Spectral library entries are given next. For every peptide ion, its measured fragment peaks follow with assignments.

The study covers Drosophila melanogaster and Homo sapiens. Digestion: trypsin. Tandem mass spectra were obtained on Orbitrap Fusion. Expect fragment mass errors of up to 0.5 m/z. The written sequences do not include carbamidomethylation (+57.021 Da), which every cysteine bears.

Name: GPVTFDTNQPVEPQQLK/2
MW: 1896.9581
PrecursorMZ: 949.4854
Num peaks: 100
127.0 8 a2+
129.0 16 y1-H2O+
129.9 6
136.1 9
138.0 5
147.2 8
155.0 18 b2+
159.1 8
160.0 6
169.1 6
175.0 5
214.1 6
226.1 21 a3+
228.2 5
242.0 6 y2-H2O+
254.1 14 b3+
260.2 15 y2+
280.1 9
299.0 6
327.2 7 a4+
337.1 9 b4-H2O+
343.2 7
354.1 12
355.0 18 b4+
356.1 6
357.1 6
364.1 8
367.2 5
388.1 11 y3+
406.1 6
431.2 6
439.1 8
440.0 6
465.2 6
466.1 6
467.2 7
469.1 6
484.1 9 b5-H2O+
533.3 8
558.2 7
570.2 6
579.2 7
582.1 5
590.2 9
596.2 17 y5-NH3+
599.3 8 b6-H2O+
604.4 6
606.0 6
613.3 100 y5+
614.3 20 y5+ M+1
617.1 9 b6+
656.7 7
671.4 8
685.9 8
699.4 6
700.2 6
707.3 12
718.2 6 b7+
724.5 10
725.4 5
742.3 17 y6+
747.2 6
754.0 5
761.5 7
805.6 7
811.0 5
814.3 14
820.6 5
841.5 10 y7+
849.5 8
853.9 7
884.3 6
890.8 7
899.6 7
900.5 9
906.2 10
925.1 7
926.4 9
930.4 5
931.6 9
938.4 70 y8+
939.5 24 y8+ M+1
940.5 17
942.3 10 b9-H2O+
943.3 10 b9-NH3+
945.4 6
960.3 12 b9+
962.3 5
967.0 7
975.5 5
982.2 6
990.3 7
1006.4 7
1022.4 6
1049.4 14
1050.3 5
1052.3 16
1060.2 6
1163.7 5
1180.7 7
How sure: 0.99

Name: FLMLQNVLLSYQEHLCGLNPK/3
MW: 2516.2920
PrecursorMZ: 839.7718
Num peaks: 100
120.1 52 imm F
129.1 12 y1-H2O+
136.1 8 imm Y
147.0 10 y1+
169.2 8
173.1 10
185.2 10
213.2 7
214.1 14
215.0 8
217.2 20
226.1 13 y2-H2O+
227.2 8
233.1 81 a2+
234.1 10
242.1 12
243.2 10
244.1 40 y2+
245.1 19
260.3 8
261.1 100 b2+
262.1 16
284.1 8
319.1 8
325.1 11
327.1 17
342.1 13
343.1 8
347.1 10
356.1 10
358.1 19 y3+
373.1 12
392.1 30 b3+
393.2 8 b3+ M+1
427.2 10
437.3 7
438.2 14
455.1 12
470.1 7
471.3 7 y4+
477.2 9
505.2 9 b4+
528.2 10 y5+
551.2 10
556.2 7
568.2 11
569.1 7
586.2 12
589.3 7 y10-H2O++
648.8 8
654.4 7
666.2 9
671.3 10
679.9 19 y11++
682.2 7
688.2 21 y6+
689.2 8 y6+ M+1
699.2 9
714.5 9
723.4 32 y12++
724.2 13
748.2 7
756.7 8
758.3 8
779.9 31 y13++
780.8 8
785.2 8
797.7 8
801.2 20 y7+
802.3 9 y7+ M+1
836.5 60 y14++
837.4 26
846.3 8 b7+
871.2 8
886.1 22 y15++
914.4 8
933.6 8
934.6 7
935.3 8
938.3 15 y8+
939.4 13
943.1 44 y16++
943.9 12
975.6 7
990.1 12
998.1 19
999.0 23
1006.7 12
1007.5 25
1017.0 7
1045.6 7
1046.4 8
1063.9 30 y18++
1067.4 14 y9+
1068.4 9 y9+ M+1
1129.2 22
1130.1 11
1195.4 8 y10+
1196.5 7 y10+ M+1
1202.4 8
How sure: 0.99

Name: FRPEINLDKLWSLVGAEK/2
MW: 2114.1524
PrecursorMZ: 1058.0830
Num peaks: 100
120.0 32
129.0 24 y1-H2O+
136.1 40
138.0 24
147.1 34 y1+
157.0 19
158.9 24 imm W
175.1 26
185.2 24
199.1 49
201.0 40
213.1 21
217.2 20
226.0 20
227.2 26
240.0 23
244.0 21
246.2 19
283.1 33
284.4 30
287.1 44 b2-NH3+
288.2 23
300.1 26
304.1 37 b2+
311.0 20
312.2 27
315.2 24
330.0 37
343.0 19
347.2 47 y3+
357.1 27
359.2 22
369.4 20
385.1 27
389.1 30
397.2 21
404.2 61 y4+
411.4 21
415.1 23
428.1 31
440.2 19
443.2 54
444.1 20
461.1 22
502.1 25
503.1 44 y5+
504.2 19 y5+ M+1
511.2 25
530.1 32 b4+
531.2 25
538.3 26
557.2 22
593.4 20
610.4 23
613.1 22
629.2 23
632.4 21
643.1 26
655.7 27
663.2 28
672.3 19
685.1 28
703.2 50 y7+
704.3 32
721.1 23
727.8 20
736.2 24
743.3 33
762.0 25
775.5 27
780.3 32
781.2 24
792.5 23
793.5 21
798.3 27
804.3 19
807.4 20
826.3 31
856.3 32
870.4 23 b7+
881.4 21
889.4 28 y8+
903.1 19
921.0 52
935.6 38
968.5 26 b8-NH3+
977.2 19
985.4 100 b8+
986.4 37 b8+ M+1
993.6 20
994.6 39
999.4 20
1002.4 40 y9+
1004.5 19
1019.1 31
1049.3 99 precursor-H2O++
1113.4 20 b9+
1119.5 50
1120.6 24
1132.5 42
How sure: 0.99

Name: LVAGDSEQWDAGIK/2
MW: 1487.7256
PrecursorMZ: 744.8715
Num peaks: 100
120.1 20
129.1 38 y1-H2O+
130.1 21
136.0 32
147.1 32 y1+
157.1 9
159.1 14 imm W
169.1 11
171.1 8
175.1 14
183.1 8
185.2 100 a2+
186.2 15
187.1 9
201.1 9
213.2 42 b2+
214.1 12
217.1 8
226.1 10
228.0 11
229.1 12
240.1 9
242.1 10
244.1 28
251.1 9
258.0 9
260.2 11 y2+
273.1 9
285.1 8
300.2 8 y3-NH3+
317.2 8 y3+
331.2 20
343.0 8
344.1 8
357.1 12
362.1 9
371.1 9
387.2 8
388.2 22 y4+
389.2 11
403.1 8
409.1 8 y7++
430.2 8
441.2 8
442.1 12
444.0 13
451.3 9
456.2 8 b5+
458.2 11
478.2 17
486.2 23
490.4 9
503.3 25 y5+
504.2 8 y5+ M+1
517.2 9 y9++
531.1 12
545.0 8
571.2 21
581.3 9
599.3 24
611.0 8
614.3 9
625.3 11
638.4 9
639.4 9
644.1 12
670.3 9
683.3 9
689.3 14 y6+
690.4 17
691.4 8
693.1 9
696.1 9
697.1 8
698.5 8
712.1 9
713.2 8
715.3 10
716.4 9
722.5 9
727.3 13
735.9 15 precursor-H2O++
736.9 9
750.1 13
765.3 11
817.3 15 y7+
818.3 13
839.3 11
840.2 12
903.2 8
904.3 9
907.7 13
946.3 10 y8+
947.3 9
1003.4 8
1033.4 18 y9+
1034.4 11 y9+ M+1
1205.4 13 y11+
1276.5 13 y12+
1277.5 17
How sure: 0.99

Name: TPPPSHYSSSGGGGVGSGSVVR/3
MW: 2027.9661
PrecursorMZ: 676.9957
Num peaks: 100
127.1 3
129.1 12
136.0 4 imm Y
147.1 4
171.1 41 a2+
172.1 5
175.1 9 y1+
199.1 23 b2+
278.0 4
293.9 3
300.1 4
322.3 3
335.2 4
371.8 3
373.3 3 y3+
419.1 4
441.5 3
457.1 4
460.3 5 y4+
469.2 3
479.4 3
490.2 4
498.5 6
507.4 3
517.2 15 y5+
518.3 4 y5+ M+1
527.4 3
536.4 11
553.9 4
555.2 5
561.6 4
568.8 3
570.4 3
571.5 3
572.2 4
576.5 28
577.3 10
582.2 5
584.8 8
585.8 5
587.2 3 y6-NH3+
597.2 4
599.3 4 b6-H2O+
600.3 3
604.3 18 y6+
605.3 5 y6+ M+1
607.1 4
611.7 3
612.8 5
617.4 3 b6+
619.3 3
620.4 3
621.3 4
626.3 8
627.4 3
634.4 3
635.4 13 b14++
643.3 9 y7-H2O+ or y21+++
644.2 8
652.5 3
658.4 3
661.3 92 y7+
662.3 34 y7+ M+1
663.3 7
667.4 7
668.4 7
670.5 5
671.3 5
687.2 3
747.8 3
760.3 7
761.3 4
763.3 4
817.4 10 y9+
818.4 4 y9+ M+1
819.3 3
829.8 4
858.9 4
867.2 8
868.0 12
874.3 4
875.3 3
907.1 11 y20-H2O++
908.0 5
916.1 100 y20++
917.0 30
931.4 7 y11+
957.2 3
964.6 4
988.4 8 y12+
989.3 3 y12+ M+1
1014.2 4
1041.5 3 b10+
1054.4 4
1055.4 4
1071.3 10
1072.3 7
1075.4 5
1076.4 3
1162.4 3
How sure: 0.99